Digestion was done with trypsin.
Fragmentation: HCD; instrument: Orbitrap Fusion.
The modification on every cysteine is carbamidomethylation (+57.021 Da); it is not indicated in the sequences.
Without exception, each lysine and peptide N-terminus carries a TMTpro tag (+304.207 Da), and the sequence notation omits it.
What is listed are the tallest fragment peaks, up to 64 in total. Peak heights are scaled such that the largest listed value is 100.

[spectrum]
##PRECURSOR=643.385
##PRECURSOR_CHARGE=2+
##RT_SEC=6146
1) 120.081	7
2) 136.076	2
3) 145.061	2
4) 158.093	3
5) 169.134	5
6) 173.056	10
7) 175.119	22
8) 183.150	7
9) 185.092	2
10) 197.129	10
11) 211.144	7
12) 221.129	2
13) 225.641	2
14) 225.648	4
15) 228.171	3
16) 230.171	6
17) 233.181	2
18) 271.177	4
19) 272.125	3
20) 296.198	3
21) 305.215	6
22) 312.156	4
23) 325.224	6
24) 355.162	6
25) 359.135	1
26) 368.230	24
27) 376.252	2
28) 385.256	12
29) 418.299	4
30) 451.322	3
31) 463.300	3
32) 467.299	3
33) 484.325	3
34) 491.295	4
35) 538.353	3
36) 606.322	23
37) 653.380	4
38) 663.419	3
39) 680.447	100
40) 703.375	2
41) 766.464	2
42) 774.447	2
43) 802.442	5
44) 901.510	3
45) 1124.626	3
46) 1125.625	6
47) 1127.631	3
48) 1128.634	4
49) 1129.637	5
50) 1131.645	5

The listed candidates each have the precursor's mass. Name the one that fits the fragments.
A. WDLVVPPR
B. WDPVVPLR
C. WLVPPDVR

Select B (WDPVVPLR). Matched b and y ions stand at 4 for A, 9 for B and 2 for C.

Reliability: near certain, 99%
Fragment annotation: y1-NH3 = 158.093 | int PV-CO = 169.134 | y1 = 175.119 | int PL-CO = 183.150 | int PV = 197.129 | int PL = 211.144 | y2-NH3 = 271.177 | int PVV = 296.198 | tag ion = 305.215 | int DPV = 312.156 | y3-NH3 = 368.230 | y3 = 385.256 | a1 = 463.300 | y4-NH3 = 467.299 | y4 = 484.325 | b1 = 491.295 | b2 = 606.322 | y6-NH3 = 663.419 | y6 = 680.447 | b3 = 703.375 | a4 = 774.447 | b4 = 802.442 | b5 = 901.510